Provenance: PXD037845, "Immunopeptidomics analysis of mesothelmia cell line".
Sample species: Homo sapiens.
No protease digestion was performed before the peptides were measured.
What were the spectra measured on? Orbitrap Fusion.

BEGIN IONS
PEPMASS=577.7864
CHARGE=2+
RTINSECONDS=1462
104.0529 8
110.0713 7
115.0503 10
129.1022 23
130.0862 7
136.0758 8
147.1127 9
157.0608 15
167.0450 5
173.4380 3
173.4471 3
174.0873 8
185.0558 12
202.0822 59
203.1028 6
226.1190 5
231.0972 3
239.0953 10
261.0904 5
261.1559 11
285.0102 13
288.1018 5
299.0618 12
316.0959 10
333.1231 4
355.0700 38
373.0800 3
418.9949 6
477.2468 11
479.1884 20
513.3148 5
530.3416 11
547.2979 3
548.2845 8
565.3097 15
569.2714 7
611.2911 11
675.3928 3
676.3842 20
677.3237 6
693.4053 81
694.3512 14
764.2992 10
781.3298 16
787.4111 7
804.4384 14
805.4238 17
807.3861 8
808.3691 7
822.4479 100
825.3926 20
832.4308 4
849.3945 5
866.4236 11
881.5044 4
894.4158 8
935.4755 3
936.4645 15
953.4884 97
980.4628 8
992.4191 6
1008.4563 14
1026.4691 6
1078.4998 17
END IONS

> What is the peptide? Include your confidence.
SNMEYRINK
Chance of being right: 0.99

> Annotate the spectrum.
822.4479 = y6, 953.4884 = y7, 693.4053 = y5, 202.0822 = b2, 129.1022 = y1-H2O, 676.3842 = y5-NH3, 805.4238 = y6-NH3, 781.3298 = b6, 936.4645 = y7-NH3, 1008.4563 = b8, 804.4384 = y6-H2O, 185.0558 = b2-NH3, 261.1559 = y2, 477.2468 = y7^2+, 530.3416 = y4, 866.4236 = a7, 764.2992 = b6-NH3, 316.0959 = b3-NH3, 147.1127 = y1, 980.4628 = a8, 174.0873 = a2, 104.0529 = immonium M, 136.0758 = immonium Y, 894.4158 = b7, 569.2714 = precursor-NH3^2+, 130.0862 = y1-NH3, 261.0904 = int ME, 513.3148 = y4-NH3, 333.1231 = b3, 547.2979 = int YRIN, 935.4755 = y7-H2O

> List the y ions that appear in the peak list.
y1, y2, y4, y5, y6 and y7.

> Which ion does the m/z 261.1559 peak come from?
The peak at m/z 261.1559 is assigned to y2, which represents the last 2 residues (NK), charge 1+.

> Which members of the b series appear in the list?
b2, b3, b6, b7 and b8.

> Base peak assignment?
Peak m/z 822.4479 -> y6: the last 6 residues (EYRINK), charge 1+.